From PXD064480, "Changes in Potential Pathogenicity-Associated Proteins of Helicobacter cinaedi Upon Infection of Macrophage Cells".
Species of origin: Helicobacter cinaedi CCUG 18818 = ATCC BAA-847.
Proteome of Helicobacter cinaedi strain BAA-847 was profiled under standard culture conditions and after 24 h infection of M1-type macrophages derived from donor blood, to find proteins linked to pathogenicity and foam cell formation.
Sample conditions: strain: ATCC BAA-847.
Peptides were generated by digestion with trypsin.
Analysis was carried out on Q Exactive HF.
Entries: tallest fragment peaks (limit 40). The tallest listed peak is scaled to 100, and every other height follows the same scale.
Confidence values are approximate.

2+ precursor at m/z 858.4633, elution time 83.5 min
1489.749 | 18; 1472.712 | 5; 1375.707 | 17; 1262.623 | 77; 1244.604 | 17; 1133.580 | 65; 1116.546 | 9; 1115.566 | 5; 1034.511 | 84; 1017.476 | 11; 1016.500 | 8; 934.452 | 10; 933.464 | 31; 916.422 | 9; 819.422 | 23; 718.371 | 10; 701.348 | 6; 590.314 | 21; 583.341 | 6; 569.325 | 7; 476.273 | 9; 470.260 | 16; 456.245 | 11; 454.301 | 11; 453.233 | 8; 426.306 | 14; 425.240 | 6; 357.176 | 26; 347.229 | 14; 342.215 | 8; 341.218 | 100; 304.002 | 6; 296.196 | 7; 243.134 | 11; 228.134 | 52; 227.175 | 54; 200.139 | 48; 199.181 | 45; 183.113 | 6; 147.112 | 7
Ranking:
* ILNIEVTNTQNESLK [0.99]
Mods: none
Formula: C73H126N20O27
Calculated mass: 1714.9101 Da
Precursor error: +1.1 ppm
Intensity explained: 93%
Bonds covered: 12 of 14
Source protein: Alkyl hydroperoxide reductase subunit C/ Thiol specific antioxidant domain-containing protein (HCBAA847_0350, A0AAI8MME1)
Organism: Helicobacter cinaedi
Peak assignments: 147.112 = y1+, 347.229 = y3+, 476.273 = y4+, 590.314 = y5+, 718.371 = y6+, 819.422 = y7+, 933.464 = y8+, 1034.511 = y9+, 1133.580 = y10+, 1262.623 = y11+, 1375.707 = y12+, 1489.749 = y13+, 227.175 = b2+, 341.218 = b3+, 454.301 = b4+, 583.341 = b5+, 701.348 = y6-NH3+, 1016.500 = y9-H2O+, 1017.476 = y9-NH3+, 1115.566 = y10-H2O+, 1116.546 = y10-NH3+, 1244.604 = y11-H2O+, 1472.712 = y13-NH3+, 199.181 = a2+, 426.306 = a4+, 200.139 = LN-CO internal, 228.134 = LN internal, 243.134 = IE internal, 357.176 = NIE internal, 456.245 = NIEV internal, 470.260 = LNIE internal